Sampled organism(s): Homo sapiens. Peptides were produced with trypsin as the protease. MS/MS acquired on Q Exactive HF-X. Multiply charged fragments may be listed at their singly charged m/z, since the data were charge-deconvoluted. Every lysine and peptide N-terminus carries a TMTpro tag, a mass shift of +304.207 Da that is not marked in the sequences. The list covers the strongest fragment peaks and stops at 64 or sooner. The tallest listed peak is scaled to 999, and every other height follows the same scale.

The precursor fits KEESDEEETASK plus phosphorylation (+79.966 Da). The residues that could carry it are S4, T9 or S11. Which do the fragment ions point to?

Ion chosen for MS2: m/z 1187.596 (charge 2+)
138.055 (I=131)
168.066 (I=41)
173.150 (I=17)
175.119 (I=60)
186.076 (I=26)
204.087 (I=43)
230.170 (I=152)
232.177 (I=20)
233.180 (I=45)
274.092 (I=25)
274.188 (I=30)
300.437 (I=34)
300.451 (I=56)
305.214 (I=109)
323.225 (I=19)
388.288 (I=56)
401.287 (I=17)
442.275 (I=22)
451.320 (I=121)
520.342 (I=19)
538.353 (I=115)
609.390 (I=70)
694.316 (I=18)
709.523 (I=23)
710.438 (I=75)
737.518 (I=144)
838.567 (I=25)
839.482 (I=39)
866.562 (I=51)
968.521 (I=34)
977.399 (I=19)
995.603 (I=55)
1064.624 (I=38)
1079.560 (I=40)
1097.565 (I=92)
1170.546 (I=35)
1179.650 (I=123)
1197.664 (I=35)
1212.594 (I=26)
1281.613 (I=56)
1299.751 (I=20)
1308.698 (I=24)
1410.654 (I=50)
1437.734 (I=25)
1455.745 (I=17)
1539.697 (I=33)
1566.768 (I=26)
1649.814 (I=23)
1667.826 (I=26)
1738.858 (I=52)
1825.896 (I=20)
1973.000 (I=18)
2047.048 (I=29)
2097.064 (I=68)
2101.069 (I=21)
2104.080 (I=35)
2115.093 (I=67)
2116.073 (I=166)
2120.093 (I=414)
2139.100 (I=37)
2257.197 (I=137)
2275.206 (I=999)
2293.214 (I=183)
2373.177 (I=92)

With the modification at S4, the peptide reads KEES[+79.9663]DEEETASK. Localization to S4 is in line with y4 at 710.438, y5 at 839.482 and y7 at 1097.565; localization to T9 is not. Ion(s) y2 at 538.353, y4 at 710.438 and y7 at 1097.565: match for S4, no match for S11.

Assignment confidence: firm, 99%
What each peak is: 305.214 -> tag ion; 451.320 -> y1; 520.342 -> y2-H2O; 538.353 -> y2; 609.390 -> y3; 709.523 -> a1; 710.438 -> y4; 737.518 -> b1; 838.567 -> a2; 839.482 -> y5; 866.562 -> b2; 968.521 -> y6; 995.603 -> b3; 1064.624 -> b4-H3PO4; 1079.560 -> y7-H2O; 1097.565 -> y7; 1179.650 -> b5-H3PO4; 1212.594 -> y8; 1281.613 -> y9-H3PO4; 1308.698 -> b6-H3PO4; 1410.654 -> y10-H3PO4; 1437.734 -> b7-H3PO4; 1539.697 -> y11-H3PO4; 1566.768 -> b8-H3PO4; 1667.826 -> b9-H3PO4; 1738.858 -> b10-H3PO4; 1825.896 -> b11-H3PO4